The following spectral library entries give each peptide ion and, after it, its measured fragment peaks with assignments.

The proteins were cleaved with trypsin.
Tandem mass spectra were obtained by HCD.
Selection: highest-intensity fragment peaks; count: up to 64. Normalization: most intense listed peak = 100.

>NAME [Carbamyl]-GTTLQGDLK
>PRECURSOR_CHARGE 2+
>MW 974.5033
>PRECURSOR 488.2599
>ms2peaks
101.035/12 (b1)
101.071/9 (imm. Q)
101.107/6 (imm. K)
110.072/7
113.071/14
129.102/53 (y1-H2O)
130.086/36 (y1-NH3)
136.062/17
141.066/17
147.107/5
147.113/62 (y1)
152.057/12
156.077/15
157.098/8
159.077/11
169.134/7
174.087/6 (a2)
184.072/28 (b2-H2O)
185.092/9
187.145/23 (internal TL-CO)
196.108/6
201.123/6
202.083/8 (b2)
214.119/23
215.139/5 (internal TL)
224.104/14
227.272/22
239.114/8
242.113/16
242.150/13 (internal LQ)
242.187/11 (y2-H2O)
252.171/6
257.124/15
260.197/100 (y2)
267.109/45
283.104/6
284.088/6
285.120/48 (b3-H2O)
301.115/25 (internal QGD)
309.192/6
337.189/7
352.200/5
369.177/7
375.224/11 (y3)
378.716/5 (y7-H2O++)
380.194/7
398.204/6 (b4-H2O)
407.229/6
408.223/5
414.200/20 (internal LQGD)
420.236/18
432.245/59 (y4)
448.745/14
457.752/21
542.294/23 (y5-H2O)
543.278/52 (y5-NH3)
560.304/61 (y5)
580.273/10
638.353/5
655.306/6
673.388/70 (y6)
691.396/8
774.437/35 (y7)
875.488/6 (y8)
$$$$
How sure: 0.90

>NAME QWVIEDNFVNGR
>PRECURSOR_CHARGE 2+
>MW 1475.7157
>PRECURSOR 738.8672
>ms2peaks
101.071/32 (a1)
102.055/14 (imm. E)
110.071/81
120.081/70 (imm. F)
129.066/11
129.102/39
130.065/20
130.086/20
136.062/17
136.076/51
143.118/12
147.113/25
154.098/26
156.077/16
158.093/9 (y1-NH3)
159.092/25 (imm. W)
169.061/22
169.134/15
171.113/15
173.092/10
175.119/32 (y1)
182.093/55
185.165/18
186.088/56
200.103/10
201.124/10
203.066/10
204.134/24
215.139/12
227.276/26
235.119/12
244.166/13
269.140/36
270.124/37
285.156/23
287.151/41 (a2)
295.177/18
297.135/42 (b2-H2O)
298.119/19 (b2-NH3)
315.146/29 (b2)
316.130/21
319.160/10
346.185/12 (y3)
369.195/10
381.225/19
396.203/21 (b3-H2O)
397.187/21 (b3-NH3)
414.213/20 (b3)
445.253/10 (y4)
592.319/11 (y5)
706.364/60 (y6)
729.862/36 (precursor-H2O++)
779.370/13
821.392/53 (y7)
861.448/18
862.452/20
878.435/12
932.421/11 (y8-H2O)
934.460/13
950.433/94 (y8)
1047.533/13
1063.518/100 (y9)
1092.571/14
1162.586/94 (y10)
$$$$
How sure: 0.99